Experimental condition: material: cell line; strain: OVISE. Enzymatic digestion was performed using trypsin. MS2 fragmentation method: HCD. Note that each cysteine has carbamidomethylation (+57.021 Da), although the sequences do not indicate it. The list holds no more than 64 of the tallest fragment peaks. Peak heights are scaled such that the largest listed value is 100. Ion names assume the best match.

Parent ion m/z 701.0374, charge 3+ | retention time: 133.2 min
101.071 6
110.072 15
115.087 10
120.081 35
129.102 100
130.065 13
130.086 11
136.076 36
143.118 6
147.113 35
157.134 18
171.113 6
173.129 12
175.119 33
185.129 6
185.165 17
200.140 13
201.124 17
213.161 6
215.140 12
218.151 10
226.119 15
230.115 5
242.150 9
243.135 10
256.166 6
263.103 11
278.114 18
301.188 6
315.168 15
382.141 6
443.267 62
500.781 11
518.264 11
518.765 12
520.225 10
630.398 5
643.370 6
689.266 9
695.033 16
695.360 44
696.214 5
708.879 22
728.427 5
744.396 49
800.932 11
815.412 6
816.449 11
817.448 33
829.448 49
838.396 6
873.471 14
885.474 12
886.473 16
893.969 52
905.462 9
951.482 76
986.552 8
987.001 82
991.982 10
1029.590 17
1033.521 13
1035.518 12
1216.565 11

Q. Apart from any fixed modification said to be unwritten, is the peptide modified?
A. The answer is no.

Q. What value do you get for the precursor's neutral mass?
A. A neutral mass of 2100.090 Da follows from (m/z − 1.00728) × 3.

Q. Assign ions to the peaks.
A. y19 2+ (987.001); y18 2+ (951.482); y8 2+ (443.267); y17 2+ (893.969); y16 2+ (829.448); y14 2+ (744.396); p-NH3 3+ (695.360); y1 (175.119); y13 2+ (708.879); int(LA-CO) (157.134); int(SL) (201.124); p-H2O 3+ (695.033); b3 (315.168); b2 (200.140); int(SL-CO) (173.129); b9 (885.474); y15 2+ (800.932); y9 2+ (500.781); b12 (1216.565); int(GLA) (242.150); int(LA) (185.129); int(GL-CO) (143.118); int(GL) (171.113)

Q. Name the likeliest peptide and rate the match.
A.
  KADEGLASLSEDGRSPISIR (high)